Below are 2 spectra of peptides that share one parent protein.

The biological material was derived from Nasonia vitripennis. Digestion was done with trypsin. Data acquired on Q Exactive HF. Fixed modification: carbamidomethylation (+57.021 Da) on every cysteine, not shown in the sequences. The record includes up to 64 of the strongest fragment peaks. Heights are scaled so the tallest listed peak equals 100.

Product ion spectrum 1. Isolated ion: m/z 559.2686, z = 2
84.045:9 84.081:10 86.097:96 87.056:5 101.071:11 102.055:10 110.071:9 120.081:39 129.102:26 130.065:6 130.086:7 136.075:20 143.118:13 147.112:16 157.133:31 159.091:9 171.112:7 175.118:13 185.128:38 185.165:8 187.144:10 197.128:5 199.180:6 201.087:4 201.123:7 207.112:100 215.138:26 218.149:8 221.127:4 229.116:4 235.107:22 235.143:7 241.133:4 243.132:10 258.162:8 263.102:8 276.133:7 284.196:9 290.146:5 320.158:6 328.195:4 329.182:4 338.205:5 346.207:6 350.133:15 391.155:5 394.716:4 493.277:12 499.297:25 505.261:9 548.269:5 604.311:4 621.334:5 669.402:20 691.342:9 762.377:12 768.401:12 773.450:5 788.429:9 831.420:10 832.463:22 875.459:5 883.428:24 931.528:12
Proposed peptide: SFDFQFQAK
Estimated confidence: near certain
Annotation:
| m/z | ion |
|---|---|
| 84.05 | Imm-Q-17 |
| 84.08 | Imm-K-17 |
| 101.07 | Imm-Q |
| 120.08 | Imm-F |
| 129.10 | y1-18 |
| 130.09 | y1-17 |
| 147.11 | y1 |
| 201.12 | y2-17 |
| 207.11 | a2 |
| 218.15 | y2 |
| 235.11 | b2 |
| 328.20 | y3-18 |
| 329.18 | y3-17 |
| 346.21 | y3 |
| 350.13 | b3 |
| 493.28 | y4 |
| 604.31 | y5-17 |
| 621.33 | y5 |
| 768.40 | y6 |
| 883.43 | y7 |
Probably mixed in: ELIAWGDSVK/2 at m/z 559.30, with b2 243.13, y5 505.26, y6 691.34, y7 762.38, y8 875.46

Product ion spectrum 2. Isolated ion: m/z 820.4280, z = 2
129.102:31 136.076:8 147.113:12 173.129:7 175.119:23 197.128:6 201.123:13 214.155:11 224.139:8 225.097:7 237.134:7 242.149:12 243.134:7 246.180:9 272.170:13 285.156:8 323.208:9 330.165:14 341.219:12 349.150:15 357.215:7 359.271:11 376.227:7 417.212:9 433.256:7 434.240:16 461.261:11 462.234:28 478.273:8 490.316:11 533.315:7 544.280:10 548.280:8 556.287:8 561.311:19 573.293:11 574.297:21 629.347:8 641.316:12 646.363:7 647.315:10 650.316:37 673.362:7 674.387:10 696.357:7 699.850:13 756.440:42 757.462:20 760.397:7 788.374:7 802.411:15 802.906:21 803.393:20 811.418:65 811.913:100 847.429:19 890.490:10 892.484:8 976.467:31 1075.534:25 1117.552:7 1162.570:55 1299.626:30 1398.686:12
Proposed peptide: QLVHSVESLTEQNR
Estimated confidence: very likely
Annotation:
| m/z | ion |
|---|---|
| 173.13 | SL-28 internal |
| 175.12 | y1 |
| 201.12 | SL internal |
| 214.16 | a2 |
| 224.14 | b2-18 |
| 225.10 | HS internal |
| 237.13 | VH internal |
| 242.15 | b2 |
| 323.21 | b3-18 |
| 330.17 | ESL internal |
| 341.22 | b3 |
| 478.27 | b4 |
| 548.28 | b5-17 |
| 641.32 | y11-18(2+) |
| 646.36 | b6-18 |
| 647.32 | y5 |
| 650.32 | y11(2+) |
| 699.85 | y12(2+) |
| 760.40 | y6 |
| 811.42 | precursor-18(2+) |
| 811.91 | precursor-17(2+) |
| 847.43 | y7 |
| 976.47 | y8 |
| 1075.53 | y9 |
| 1162.57 | y10 |
| 1299.63 | y11 |
| 1398.69 | y12 |

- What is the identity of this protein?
  E3 SUMO-protein ligase RanBP2 (100120774, A0A7M7H287).